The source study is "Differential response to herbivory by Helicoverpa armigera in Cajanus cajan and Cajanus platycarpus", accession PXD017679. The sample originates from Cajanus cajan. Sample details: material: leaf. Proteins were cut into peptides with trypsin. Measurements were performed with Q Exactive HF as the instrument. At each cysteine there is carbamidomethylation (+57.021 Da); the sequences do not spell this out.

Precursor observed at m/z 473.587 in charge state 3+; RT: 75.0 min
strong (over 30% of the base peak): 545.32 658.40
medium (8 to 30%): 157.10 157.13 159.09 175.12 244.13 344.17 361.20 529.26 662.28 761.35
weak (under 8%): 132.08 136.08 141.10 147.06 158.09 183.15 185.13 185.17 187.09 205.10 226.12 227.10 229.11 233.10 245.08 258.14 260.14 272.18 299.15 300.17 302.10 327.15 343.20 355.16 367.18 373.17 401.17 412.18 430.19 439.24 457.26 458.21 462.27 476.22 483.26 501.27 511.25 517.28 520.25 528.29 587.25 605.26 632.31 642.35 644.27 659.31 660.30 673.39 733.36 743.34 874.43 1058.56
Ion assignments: 175.12 -> y1 +R, 361.20 -> y2 +W, 545.32 -> y4 +AL, 658.40 -> y5 +I, 233.10 -> b2 +TM, 476.22 -> b4 +KD, 605.26 -> b5 +E, 662.28 -> b6 +G, 761.35 -> b7 +V, 874.43 -> b8 +I, 1058.56 -> b10 +AL, 158.09 -> y1-NH3, 344.17 -> y2-NH3, 457.26 -> y3-NH3, 528.29 -> y4-NH3, 458.21 -> b4-H2O, 587.25 -> b5-H2O, 644.27 -> b6-H2O, 743.34 -> b7-H2O, 205.10 -> a2, 733.36 -> a7, 157.10 -> int. GV, 157.13 -> int. IA-CO, 185.13 -> int. IA, 244.13 -> int. KD, 245.08 -> int. DE, 260.14 -> int. MK, 272.18 -> int. LW-CO, 300.17 -> int. LW, 302.10 -> int. DEG, 355.16 -> int. KDE-H2O, 373.17 -> int. KDE, 401.17 -> int. DEGV, 430.19 -> int. KDEG, 159.09 -> W immonium
Candidate: TMKDEGVIALWR
Certainty: high
Competing matches: none
Modifications: none | Calculated monoisotopic mass: 1417.7388 Da | Bonds covered: 8 of 11 | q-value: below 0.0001 | Protein match: ADP/ATP translocase (KK1_024748, A0A151SF18) | Position in protein: 120-131 | Protein's organism: Cajanus cajan | Neutral mass: 1417.739 Da | Order not fixed by the main ion series: T1-M2, K3-D4, A9-L10